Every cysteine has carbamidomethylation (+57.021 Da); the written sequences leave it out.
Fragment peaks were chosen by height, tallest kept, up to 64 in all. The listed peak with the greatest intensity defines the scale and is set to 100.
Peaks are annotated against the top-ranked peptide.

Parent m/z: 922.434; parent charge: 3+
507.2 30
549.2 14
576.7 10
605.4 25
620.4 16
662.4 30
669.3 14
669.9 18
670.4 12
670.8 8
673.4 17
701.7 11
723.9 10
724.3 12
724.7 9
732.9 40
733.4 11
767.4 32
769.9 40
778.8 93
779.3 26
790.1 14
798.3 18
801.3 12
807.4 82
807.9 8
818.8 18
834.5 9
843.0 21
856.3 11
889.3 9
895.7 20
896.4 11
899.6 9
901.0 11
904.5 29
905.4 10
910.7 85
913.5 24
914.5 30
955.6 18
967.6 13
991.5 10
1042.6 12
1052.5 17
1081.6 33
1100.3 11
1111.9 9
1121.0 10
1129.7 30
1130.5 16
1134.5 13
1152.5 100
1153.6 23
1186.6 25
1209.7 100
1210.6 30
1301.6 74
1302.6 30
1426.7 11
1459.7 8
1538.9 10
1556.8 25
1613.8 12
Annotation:
y4: 507.2
y5 +L: 620.4
y6 +F: 767.4
y7 +F: 914.5
y8 +Q: 1042.6
y9 +S: 1129.7
y10 +G: 1186.6
y11 +N[+0.9840]: 1301.6
y13 +GT: 1459.7
y14 +P: 1556.8
y14++: 778.8
y15 +G: 1613.8
y15++: 807.4
y16++ +A: 843.0
y20++: 1052.5
b6: 549.2
b7 +L: 662.4
b9 +SM[+15.9949]: 896.4
b10 +A: 967.6
b11 +N: 1081.6
b12 +A: 1152.5
b12++: 576.7
b13 +G: 1209.7
b13++: 605.4
b16++ +PGT: 732.9
b18++ +N[+0.9840]G: 818.8
y14-H2O++: 769.9
b12-H2O: 1134.5
b15-H2O++: 673.4
b16-H2O++: 723.9
b23-H2O++: 1121.0
y9 iso1: 1130.5
b12 iso1: 1153.6
b13 iso1: 1210.6
y11 iso1: 1302.6
Candidates, best first:
#1 HTGPGVLSM[+15.9949]ANAGPGTN[+0.9840]GSQFFLCTVK - confident, 98%
Molecular formula: C119H185N33O39S2
Matched intensity: 70%
Bond coverage: 16 of 26
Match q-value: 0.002
Source protein: Peptidyl-prolyl cis-trans isomerase (AB1Y20_022362, A0AB34JIL1)
Protein positions: 99-125
Taxon: Prymnesium parvum
Neutral mass: 2764.280 Da
Order not shown by the fragments: H1-V6, S8-M9, G15-T16, C24-K27

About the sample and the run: Sampled organism(s): Prymnesium parvum. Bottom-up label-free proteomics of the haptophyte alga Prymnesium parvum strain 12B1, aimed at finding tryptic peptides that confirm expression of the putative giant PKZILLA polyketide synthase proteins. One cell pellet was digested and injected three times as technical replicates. The sample: strain: 12B1; material: lyophilized cell pellet; extract: tryptic peptides (urea/SDS lysate). The sample was digested using trypsin. Precursors were fragmented using CID; instrument: Orbitrap Fusion. Expect fragment mass errors of up to 0.5 m/z.